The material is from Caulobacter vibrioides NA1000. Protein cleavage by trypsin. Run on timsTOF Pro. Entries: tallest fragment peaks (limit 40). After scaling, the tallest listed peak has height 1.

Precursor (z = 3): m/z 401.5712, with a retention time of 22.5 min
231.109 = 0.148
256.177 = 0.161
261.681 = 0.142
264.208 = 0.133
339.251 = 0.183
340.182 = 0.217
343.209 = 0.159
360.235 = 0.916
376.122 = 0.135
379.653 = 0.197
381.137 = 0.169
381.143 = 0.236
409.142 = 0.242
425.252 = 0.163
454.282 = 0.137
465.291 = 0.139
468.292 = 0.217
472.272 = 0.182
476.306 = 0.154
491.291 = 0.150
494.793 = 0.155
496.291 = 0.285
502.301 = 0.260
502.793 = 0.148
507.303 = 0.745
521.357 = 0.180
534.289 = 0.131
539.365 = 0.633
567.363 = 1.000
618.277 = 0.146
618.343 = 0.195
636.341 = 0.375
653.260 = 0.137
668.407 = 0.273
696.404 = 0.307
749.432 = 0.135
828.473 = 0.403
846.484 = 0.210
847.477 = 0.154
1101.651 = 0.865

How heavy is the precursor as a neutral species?
It is 1201.692 Da, since (m/z − 1.00728) × 3 gives that value.

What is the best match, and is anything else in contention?
TVRPLEFGKR
Probability correct: 99%

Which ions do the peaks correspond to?
360.235 [y3], 507.303 [y4], 636.341 [y5], 749.432 [y6], 846.484 [y7], 1101.651 [y9], 454.282 [b4], 567.363 [b5], 696.404 [b6], 343.209 [y3-NH3], 618.343 [y5-H2O], 828.473 [y7-H2O], 539.365 [a5], 668.407 [a6], 256.177 [internal VR], 496.291 [internal RPLE]

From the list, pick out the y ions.
y3, y4, y5, y6, y7 and y9.